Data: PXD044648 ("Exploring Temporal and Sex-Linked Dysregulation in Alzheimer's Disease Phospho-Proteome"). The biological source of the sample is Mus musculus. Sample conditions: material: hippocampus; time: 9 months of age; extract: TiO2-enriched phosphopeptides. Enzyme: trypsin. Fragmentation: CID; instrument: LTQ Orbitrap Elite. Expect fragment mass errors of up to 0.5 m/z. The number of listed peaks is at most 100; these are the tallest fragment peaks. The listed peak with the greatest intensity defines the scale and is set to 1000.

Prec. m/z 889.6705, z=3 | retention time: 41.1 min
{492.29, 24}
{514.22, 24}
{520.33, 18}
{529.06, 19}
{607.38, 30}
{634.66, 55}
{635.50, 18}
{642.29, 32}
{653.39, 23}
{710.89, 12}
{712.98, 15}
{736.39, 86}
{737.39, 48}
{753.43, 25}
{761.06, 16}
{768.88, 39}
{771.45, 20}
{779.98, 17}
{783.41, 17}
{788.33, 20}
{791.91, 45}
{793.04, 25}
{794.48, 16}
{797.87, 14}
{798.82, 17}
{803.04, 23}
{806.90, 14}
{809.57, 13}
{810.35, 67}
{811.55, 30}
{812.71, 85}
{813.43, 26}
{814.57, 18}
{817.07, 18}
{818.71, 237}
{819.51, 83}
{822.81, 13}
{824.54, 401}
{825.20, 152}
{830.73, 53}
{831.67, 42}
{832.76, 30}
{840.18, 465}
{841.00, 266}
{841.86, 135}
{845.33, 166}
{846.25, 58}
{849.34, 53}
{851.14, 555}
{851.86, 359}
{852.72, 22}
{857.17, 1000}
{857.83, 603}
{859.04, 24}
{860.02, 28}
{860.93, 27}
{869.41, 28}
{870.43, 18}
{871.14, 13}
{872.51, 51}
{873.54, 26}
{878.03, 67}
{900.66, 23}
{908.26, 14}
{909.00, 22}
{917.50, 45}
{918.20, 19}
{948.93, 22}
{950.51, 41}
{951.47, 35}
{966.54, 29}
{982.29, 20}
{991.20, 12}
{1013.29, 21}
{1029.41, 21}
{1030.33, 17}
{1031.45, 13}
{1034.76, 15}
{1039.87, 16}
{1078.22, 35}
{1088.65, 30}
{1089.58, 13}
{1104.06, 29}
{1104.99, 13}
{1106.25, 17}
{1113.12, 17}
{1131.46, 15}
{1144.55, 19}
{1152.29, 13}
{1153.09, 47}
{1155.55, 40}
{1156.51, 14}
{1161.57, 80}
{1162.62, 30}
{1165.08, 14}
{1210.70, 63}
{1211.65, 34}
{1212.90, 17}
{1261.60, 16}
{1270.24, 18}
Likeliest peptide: KNDGVKES(ph)SES(ph)TNT(ph)TIEDEDTK (very weak, 20%); alternatively KNDGVKES(ph)S(ph)ESTNT(ph)TIEDEDTK (very weak, 15%); alternatively KNDGVKESS(ph)ES(ph)TNT(ph)TIEDEDTK (very weak, 15%); alternatively KNDGVKES(ph)SEST(ph)NT(ph)TIEDEDTK (very weak, 5%)
The doubt is over which residue is modified.
Peak identities, taking the likeliest candidate: 492.29: y4+, 607.38: y5+ +D, 736.39: y6+ +E, 849.34: y7+ +I, 950.51: y8+ +T, 948.93: y15++, 1013.29: y16++ +E, 1155.55: y19++ +GVK, 514.22: b5+, 642.29: b6+ +K, 966.54: b16++, 1153.09: b19++ +EDE, 812.71: y13-H2O++, 753.43: b7-H2O+, 810.35: b14-H3PO4++, 917.50: b16-H3PO4++, 1104.06: b19-H3PO4++, 1161.57: b20-H3PO4++, 857.17: precursor-H3PO4+++, 737.39: y6+ isotope